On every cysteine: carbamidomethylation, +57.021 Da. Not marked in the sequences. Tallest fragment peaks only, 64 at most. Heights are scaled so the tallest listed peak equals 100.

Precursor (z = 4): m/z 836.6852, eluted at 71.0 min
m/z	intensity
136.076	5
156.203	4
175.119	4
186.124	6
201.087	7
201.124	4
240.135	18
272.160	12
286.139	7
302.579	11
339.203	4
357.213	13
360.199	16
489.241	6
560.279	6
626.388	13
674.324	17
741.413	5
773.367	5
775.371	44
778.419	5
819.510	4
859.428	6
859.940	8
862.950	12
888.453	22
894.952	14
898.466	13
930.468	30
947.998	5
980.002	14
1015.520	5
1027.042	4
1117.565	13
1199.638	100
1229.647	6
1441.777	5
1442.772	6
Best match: EKVVGIDLGTTNSAVAAM[+15.9949]EGGKPTIITNAEGQR [very strong]
Monoisotopic mass: 3342.7089 Da | Precursor error: +0.8 ppm | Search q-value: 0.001 | Protein: Stromal 70 kDa heat shock-related protein, chloroplastic (KK1_017786, A0A151T835) | Location: 51-83 | Taxon: Cajanus cajan | Cleavage: one end was not made by the enzyme
Ion assignments: 1199.638 y11, 775.371 y7, 930.468 y18++, 888.453 y8, 240.135 b2-H2O, 674.324 y6, 360.199 y3, 980.002 y19++, 894.952 y17++, 898.466 y18-CH4SO++, 626.388 b6, 357.213 b3, 862.950 y17-CH4SO++, 272.160 internal LGT, 201.087 internal AE, 286.139 internal GID, 859.428 y16++, 560.279 y5, 1442.772 y14 M+1, 186.124 internal GK, 489.241 y4, 741.413 b7, 778.419 b16++, 1441.777 y14, 947.998 y19-CH4SO++, 1015.520 y20++, 175.119 y1, 339.203 b3-H2O

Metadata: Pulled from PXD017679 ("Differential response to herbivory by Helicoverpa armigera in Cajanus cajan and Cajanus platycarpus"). The sample comes from Cajanus cajan. Conditions of this sample: material: leaf. The peptides result from digestion with trypsin. The mass spectrometer used for acquisition was Q Exactive HF.